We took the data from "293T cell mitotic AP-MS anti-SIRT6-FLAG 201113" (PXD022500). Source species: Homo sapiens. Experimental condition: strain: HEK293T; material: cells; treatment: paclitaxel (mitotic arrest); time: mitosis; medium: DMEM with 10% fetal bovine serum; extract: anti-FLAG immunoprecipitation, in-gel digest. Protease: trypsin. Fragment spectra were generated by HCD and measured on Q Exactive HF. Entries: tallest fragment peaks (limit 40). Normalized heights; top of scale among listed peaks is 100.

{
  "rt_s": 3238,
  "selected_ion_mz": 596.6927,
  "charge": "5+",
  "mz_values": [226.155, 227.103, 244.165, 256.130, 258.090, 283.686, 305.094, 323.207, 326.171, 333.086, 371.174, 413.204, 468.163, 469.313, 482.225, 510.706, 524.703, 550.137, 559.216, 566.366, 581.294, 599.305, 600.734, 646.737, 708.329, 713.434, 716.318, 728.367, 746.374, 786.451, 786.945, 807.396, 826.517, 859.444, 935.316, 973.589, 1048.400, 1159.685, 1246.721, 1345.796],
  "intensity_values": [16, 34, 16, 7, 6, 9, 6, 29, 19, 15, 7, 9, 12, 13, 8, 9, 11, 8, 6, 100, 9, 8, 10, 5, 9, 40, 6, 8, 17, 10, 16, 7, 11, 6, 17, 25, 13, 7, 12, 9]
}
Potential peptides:
1. (cam)-DC(cam)GC(cam)KPC(cam)IC(cam)TVPEVSSVFIFPPKPK (0.75)
2. D(cam)C(cam)GC(cam)KPC(cam)IC(cam)TVPEVSSVFIFPPKPK (0.15)
Same sequence; the site is what is uncertain.
Neutral mass: 2978.427 Da
Peak annotations for the first candidate: y2-H2O = 226.155, int. PE = 227.103, y2 = 244.165, int. PC(cam) = 258.090, y5++ = 283.686, a2 = 305.094, int. PPK = 323.207, int. VPE = 326.171, b2 = 333.086, int. PC(cam)I = 371.174, int. PEVS = 413.204, b7++ = 468.163, y4 = 469.313, b8++ = 524.703, b4 = 550.137, y5 = 566.366, int. PEVSSV = 599.305, y6 = 713.434, y14++ = 786.451, y7 = 826.517, b7 = 935.316, y8 = 973.589, b8 = 1048.400, y10 = 1159.685, y11 = 1246.721, y12 = 1345.796